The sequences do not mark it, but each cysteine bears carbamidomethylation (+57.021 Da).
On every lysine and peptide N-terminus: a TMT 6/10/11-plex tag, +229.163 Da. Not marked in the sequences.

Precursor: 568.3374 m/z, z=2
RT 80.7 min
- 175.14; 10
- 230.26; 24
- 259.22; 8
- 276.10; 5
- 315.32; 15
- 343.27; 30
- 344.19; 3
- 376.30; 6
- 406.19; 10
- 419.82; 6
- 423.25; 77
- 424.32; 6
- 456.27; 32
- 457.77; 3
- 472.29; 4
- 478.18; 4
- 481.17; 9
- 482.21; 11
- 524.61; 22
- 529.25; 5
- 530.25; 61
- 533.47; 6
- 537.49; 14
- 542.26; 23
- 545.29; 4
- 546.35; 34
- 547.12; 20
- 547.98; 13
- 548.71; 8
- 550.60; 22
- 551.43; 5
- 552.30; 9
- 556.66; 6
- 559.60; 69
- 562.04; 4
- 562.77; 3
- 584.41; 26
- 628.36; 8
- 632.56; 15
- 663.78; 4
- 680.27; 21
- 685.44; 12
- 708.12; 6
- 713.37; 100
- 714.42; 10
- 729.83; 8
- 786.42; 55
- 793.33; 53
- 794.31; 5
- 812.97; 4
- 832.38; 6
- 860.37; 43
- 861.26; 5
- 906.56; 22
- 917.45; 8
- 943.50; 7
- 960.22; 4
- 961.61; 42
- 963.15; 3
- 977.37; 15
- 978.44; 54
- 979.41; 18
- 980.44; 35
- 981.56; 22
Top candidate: LIQEFTR
How sure: secure, 99%
Mods: only the fixed ones
Molecular formula: C49[13C]4H87N12[15N]O14
Theoretical neutral mass: 1134.6600 Da
Precursor error: +0.2 ppm
Matched intensity: 49%
Backbone bonds with an ion: 6 of 6
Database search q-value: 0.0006
Species: Mus musculus
Order not shown by the fragments: none
Peaks accounted for:
- 175.14; 10 = y1
- 230.26; 24 = n/a
- 259.22; 8 = y2-NH3
- 276.10; 5 = y2
- 315.32; 15 = a1
- 343.27; 30 = b1
- 344.19; 3 = n/a
- 376.30; 6 = n/a
- 406.19; 10 = y3-NH3
- 419.82; 6 = n/a
- 423.25; 77 = y3
- 424.32; 6 = y3+i
- 456.27; 32 = b2
- 457.77; 3 = n/a
- 472.29; 4 = n/a
- 478.18; 4 = n/a
- 481.17; 9 = n/a
- 482.21; 11 = n/a
- 524.61; 22 = n/a
- 529.25; 5 = n/a
- 530.25; 61 = n/a
- 533.47; 6 = n/a
- 537.49; 14 = n/a
- 542.26; 23 = n/a
- 545.29; 4 = n/a
- 546.35; 34 = n/a
- 547.12; 20 = n/a
- 547.98; 13 = n/a
- 548.71; 8 = n/a
- 550.60; 22 = n/a
- 551.43; 5 = n/a
- 552.30; 9 = y4
- 556.66; 6 = n/a
- 559.60; 69 = p-H2O²⁺
- 562.04; 4 = n/a
- 562.77; 3 = n/a
- 584.41; 26 = b3
- 628.36; 8 = n/a
- 632.56; 15 = n/a
- 663.78; 4 = n/a
- 680.27; 21 = y5
- 685.44; 12 = n/a
- 708.12; 6 = n/a
- 713.37; 100 = b4
- 714.42; 10 = b4+i
- 729.83; 8 = n/a
- 786.42; 55 = n/a
- 793.33; 53 = y6
- 794.31; 5 = y6+i
- 812.97; 4 = n/a
- 832.38; 6 = a5
- 860.37; 43 = b5
- 861.26; 5 = b5+i
- 906.56; 22 = n/a
- 917.45; 8 = n/a
- 943.50; 7 = b6-H2O
- 960.22; 4 = n/a
- 961.61; 42 = b6
- 963.15; 3 = n/a
- 977.37; 15 = n/a
- 978.44; 54 = n/a
- 979.41; 18 = n/a
- 980.44; 35 = n/a
- 981.56; 22 = n/a

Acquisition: Sample organism: Mus musculus. Cleavage enzyme: trypsin. Ion dissociation was performed by CID. The fragment scans are low resolution (about ±0.5 m/z).